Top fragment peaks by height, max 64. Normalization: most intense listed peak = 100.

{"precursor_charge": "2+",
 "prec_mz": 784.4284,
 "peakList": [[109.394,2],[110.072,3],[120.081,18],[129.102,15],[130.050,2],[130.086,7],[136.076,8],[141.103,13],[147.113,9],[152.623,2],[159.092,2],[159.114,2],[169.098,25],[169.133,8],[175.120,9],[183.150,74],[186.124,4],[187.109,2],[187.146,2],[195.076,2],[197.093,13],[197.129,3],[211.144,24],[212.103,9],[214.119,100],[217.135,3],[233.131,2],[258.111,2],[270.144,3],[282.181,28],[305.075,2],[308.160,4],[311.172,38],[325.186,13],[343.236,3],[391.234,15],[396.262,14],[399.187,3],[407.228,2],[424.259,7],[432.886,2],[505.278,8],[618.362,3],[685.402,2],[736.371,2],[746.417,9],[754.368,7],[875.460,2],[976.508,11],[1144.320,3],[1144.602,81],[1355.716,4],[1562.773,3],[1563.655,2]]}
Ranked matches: {"VNPLPATEGALNPFK": 0.99}
Modified residues: none | Explained intensity: 87% | Bonds covered: 10 of 14 | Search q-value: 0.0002 | Source protein: Uncharacterized protein (SMACR_06292, A0A8S8ZWH9) | Position in protein: 143-157 | Species: Sordaria macrospora | Observed mass: 1566.842 Da | Residues the ladder does not order: V1-N2, P5-A6, G9-A10, P13-F14
Peaks accounted for:
214.12	b2
1144.60	y11
183.15	internal-PL-CO
311.17	b3
282.18	internal-LPA
169.10	internal-PA
211.14	internal-PL
120.08	Imm-F
129.10	y1-H2O
391.23	y3
396.26	a4
197.09	b2-NH3
325.19	internal-NPL
141.10	internal-PA-CO
976.51	y9
746.42	y7
212.10	internal-NP
147.11	y1
505.28	y4
424.26	b4
130.09	y1-NH3
186.12	a2
270.14	internal-PAT
399.19	internal-PATE
618.36	y5
407.23	b4-NH3
258.11	internal-EGA
875.46	y8

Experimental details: The sample analysed here came from Sordaria macrospora. Proximity labeling (BioID) with a smaller miniTurboID biotin ligase was tested in the filamentous fungus Sordaria macrospora, using the STRIPAK interactor SCI1 as bait. Strains expressing SCI1-TurboID, SCI1-miniTurboID (complementing a sci1 deletion) or free TurboID (control) were grown in three biological replicates, and biotinylated proteins were enriched and identified by label-free LC-MS. Experimental condition: material: mycelium, biotin affinity-enriched proteins; medium: Biomalt maize medium. Protein cleavage by trypsin. Instrument = Q Exactive HF. Fragment peaks have been charge-reduced to 1+ wherever their charge could be determined.